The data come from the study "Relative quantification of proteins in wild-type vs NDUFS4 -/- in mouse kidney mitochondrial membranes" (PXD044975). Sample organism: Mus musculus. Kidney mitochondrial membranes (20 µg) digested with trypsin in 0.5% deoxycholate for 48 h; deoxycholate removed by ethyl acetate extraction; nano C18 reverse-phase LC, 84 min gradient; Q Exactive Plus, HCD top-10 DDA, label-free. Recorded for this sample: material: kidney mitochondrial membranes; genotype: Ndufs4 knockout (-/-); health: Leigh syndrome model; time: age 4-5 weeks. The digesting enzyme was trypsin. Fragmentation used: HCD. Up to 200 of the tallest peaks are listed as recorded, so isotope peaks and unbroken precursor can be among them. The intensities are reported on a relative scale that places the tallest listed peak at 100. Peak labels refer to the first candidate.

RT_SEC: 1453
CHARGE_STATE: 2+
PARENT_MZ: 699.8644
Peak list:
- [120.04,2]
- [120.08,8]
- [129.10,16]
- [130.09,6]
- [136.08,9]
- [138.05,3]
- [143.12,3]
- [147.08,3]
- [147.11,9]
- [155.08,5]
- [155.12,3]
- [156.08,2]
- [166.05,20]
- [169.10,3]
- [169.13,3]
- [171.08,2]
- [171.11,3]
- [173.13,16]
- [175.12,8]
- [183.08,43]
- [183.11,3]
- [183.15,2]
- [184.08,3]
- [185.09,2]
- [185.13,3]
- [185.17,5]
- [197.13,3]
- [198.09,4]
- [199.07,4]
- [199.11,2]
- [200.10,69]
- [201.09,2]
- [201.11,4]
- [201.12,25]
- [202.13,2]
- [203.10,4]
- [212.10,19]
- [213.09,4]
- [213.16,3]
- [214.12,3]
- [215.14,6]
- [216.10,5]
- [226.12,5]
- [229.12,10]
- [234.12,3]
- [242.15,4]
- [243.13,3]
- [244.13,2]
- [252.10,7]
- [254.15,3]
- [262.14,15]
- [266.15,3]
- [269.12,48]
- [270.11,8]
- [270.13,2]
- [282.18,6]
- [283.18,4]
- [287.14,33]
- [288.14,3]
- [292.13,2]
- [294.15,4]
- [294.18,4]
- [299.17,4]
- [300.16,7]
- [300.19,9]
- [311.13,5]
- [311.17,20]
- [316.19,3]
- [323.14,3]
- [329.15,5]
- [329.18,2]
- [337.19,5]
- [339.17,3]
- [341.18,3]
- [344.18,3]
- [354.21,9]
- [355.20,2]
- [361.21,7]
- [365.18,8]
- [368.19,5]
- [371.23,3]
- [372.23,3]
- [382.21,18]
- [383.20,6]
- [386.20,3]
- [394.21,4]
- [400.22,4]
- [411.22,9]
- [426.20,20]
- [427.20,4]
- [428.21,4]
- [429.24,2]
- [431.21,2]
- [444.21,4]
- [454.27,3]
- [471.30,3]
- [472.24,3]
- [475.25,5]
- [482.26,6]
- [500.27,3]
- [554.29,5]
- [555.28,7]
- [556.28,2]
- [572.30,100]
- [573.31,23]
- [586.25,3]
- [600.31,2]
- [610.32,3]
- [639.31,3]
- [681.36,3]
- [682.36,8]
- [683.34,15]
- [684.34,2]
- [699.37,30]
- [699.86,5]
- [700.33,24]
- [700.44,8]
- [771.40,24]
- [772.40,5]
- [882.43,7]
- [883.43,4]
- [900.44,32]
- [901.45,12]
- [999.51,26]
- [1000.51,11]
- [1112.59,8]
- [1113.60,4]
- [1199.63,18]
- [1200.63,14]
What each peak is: 129.10 = y1-H2O, 130.09 = y1-NH3, 147.11 = y1, 173.13 = internal-SL-CO, 183.08 = b2-NH3, 183.11 = internal-SL-H2O, 184.08 = b2-NH3 iso1, 185.17 = internal-LV-CO, 198.09 = internal-QS-H2O, 200.10 = b2, 201.09 = internal-EA, 201.11 = b2 iso1, 201.12 = internal-SL, 202.13 = internal-SL iso1, 212.10 = internal-PN, 213.16 = internal-LV, 214.12 = internal-NV, 216.10 = internal-QS, 226.12 = internal-QP, 229.12 = internal-VE, 244.13 = y2-H2O, 262.14 = y2, 269.12 = b3-H2O, 270.11 = b3-NH3, 282.18 = internal-SLV-H2O, 287.14 = b3, 288.14 = b3 iso1, 300.16 = internal-VEA, 300.19 = internal-SLV, 311.13 = internal-EAQ-H2O, 311.17 = internal-PNV, 329.15 = internal-EAQ, 329.18 = internal-QSL, 344.18 = y3-NH3, 361.21 = y3, 372.23 = a4, 382.21 = b4-H2O, 383.20 = b4-NH3, 386.20 = y7++, 400.22 = b4, 426.20 = internal-EAQP, 427.20 = internal-EAQP iso1, 428.21 = internal-VEAQ, 429.24 = internal-SLVE, 475.25 = y4, 482.26 = b5-NH3, 554.29 = y5-H2O, 555.28 = y5-NH3, 556.28 = y5-NH3 iso1, 572.30 = y5, 573.31 = y5 iso1, 600.31 = y11++, 610.32 = b6-H2O, 681.36 = b7-H2O, 682.36 = y6-H2O, 683.34 = y6-NH3, 684.34 = y6-NH3 iso1, 699.86 = p++, 771.40 = y7, 772.40 = y7 iso1, 882.43 = y8-H2O, 883.43 = y8-H2O iso1, 900.44 = y8, 901.45 = y8 iso1, 999.51 = y9, 1000.51 = y9 iso1, 1112.59 = y10, 1113.60 = y10 iso1, 1199.63 = y11, 1200.63 = y11 iso1
Proposed peptide: AQSLVEAQPNVDK - 0.99
Intensity explained: 74%
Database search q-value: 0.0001
Protein match: 2-oxoglutarate dehydrogenase complex component E1 (Ogdh, Q60597)
Protein positions: 110-122
Organism: Mus musculus
Measured neutral mass: 1397.714 Da